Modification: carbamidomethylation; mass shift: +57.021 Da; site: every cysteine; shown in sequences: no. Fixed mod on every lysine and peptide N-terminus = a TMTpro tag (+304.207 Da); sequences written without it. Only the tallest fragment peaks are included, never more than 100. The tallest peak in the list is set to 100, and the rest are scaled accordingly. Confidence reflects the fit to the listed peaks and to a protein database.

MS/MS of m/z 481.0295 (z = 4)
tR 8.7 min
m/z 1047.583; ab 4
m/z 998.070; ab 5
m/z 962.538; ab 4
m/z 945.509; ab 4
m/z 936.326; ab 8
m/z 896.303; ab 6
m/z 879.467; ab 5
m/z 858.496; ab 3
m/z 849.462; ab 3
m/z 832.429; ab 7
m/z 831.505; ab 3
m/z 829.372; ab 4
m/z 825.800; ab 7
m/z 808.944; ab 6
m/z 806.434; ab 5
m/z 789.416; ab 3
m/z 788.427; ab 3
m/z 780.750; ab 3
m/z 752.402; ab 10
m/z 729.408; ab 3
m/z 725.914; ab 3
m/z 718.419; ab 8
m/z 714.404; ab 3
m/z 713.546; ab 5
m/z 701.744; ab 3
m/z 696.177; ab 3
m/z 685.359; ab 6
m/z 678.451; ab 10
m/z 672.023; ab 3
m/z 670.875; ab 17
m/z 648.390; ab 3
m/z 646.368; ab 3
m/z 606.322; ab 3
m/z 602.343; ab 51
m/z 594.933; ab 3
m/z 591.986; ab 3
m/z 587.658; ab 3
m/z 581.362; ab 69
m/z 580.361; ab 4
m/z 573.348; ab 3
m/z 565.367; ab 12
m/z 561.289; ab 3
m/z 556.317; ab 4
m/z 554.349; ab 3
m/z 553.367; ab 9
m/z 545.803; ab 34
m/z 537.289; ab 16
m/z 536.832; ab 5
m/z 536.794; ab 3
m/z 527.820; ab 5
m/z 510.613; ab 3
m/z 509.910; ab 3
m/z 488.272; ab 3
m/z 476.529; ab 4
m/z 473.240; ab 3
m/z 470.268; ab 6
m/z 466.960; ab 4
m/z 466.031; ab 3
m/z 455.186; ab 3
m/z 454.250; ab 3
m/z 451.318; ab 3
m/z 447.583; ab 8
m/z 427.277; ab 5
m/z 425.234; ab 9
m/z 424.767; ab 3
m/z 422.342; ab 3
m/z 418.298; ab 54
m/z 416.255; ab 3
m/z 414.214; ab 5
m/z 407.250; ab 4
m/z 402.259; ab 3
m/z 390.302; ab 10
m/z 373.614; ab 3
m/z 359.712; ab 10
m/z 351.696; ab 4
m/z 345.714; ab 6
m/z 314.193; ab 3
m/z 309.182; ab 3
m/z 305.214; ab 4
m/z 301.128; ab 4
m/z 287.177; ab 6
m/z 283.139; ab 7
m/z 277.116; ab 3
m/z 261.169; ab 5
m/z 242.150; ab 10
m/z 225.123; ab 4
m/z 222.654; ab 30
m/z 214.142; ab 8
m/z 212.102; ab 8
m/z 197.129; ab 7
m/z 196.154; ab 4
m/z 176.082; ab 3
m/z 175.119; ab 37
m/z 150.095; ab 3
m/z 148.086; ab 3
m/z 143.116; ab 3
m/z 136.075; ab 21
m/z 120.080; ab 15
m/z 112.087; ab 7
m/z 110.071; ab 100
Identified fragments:
ion	m/z
y1 +R	175.119
y3^2 +LR	222.654
y4 +E	573.348
y4^2	287.177
y5^2 +E	351.696
y6 +F	849.462
y6^2	425.234
y7 +L	962.538
y8^2 +Q	545.803
y9^2 +L	602.343
y10^2 +H	670.875
y10^3	447.583
y11^2 +Y	752.402
b1 +I	418.298
b2 +Y	581.362
b3 +H	718.419
b3^2	359.712
b4 +L	831.505
b4^2	416.255
b6^2 +QL	536.832
y2-NH3	314.193
y3-NH3	427.277
y3-NH3^2	214.142
y4-NH3	556.317
y5-NH3	685.359
y6-NH3	832.429
y7-NH3	945.509
y8-H2O^2	536.794
y8-NH3^2	537.289
b4-H2O^2	407.250
b6-H2O^2	527.820
a1	390.302
a2	553.367
precursor-H2O^4	476.529
internal-LQ	242.150
internal-FE	277.116
internal-YH	301.128
internal-YHL	414.214
imm H	110.071
imm R-NH3	112.087
imm F	120.080
imm Y	136.075
intact tag	305.214
Peptide: IYHLQLFEELRR (prob. 0.99)
Theoretical neutral mass: 1920.0906 Da; Species: Homo sapiens; Cleavage: one end was not made by the enzyme

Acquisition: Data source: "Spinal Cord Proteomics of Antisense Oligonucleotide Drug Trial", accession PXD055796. Sample from Homo sapiens. Protease for the digest: trypsin. Instrument = Orbitrap Astral; fragmentation = HCD.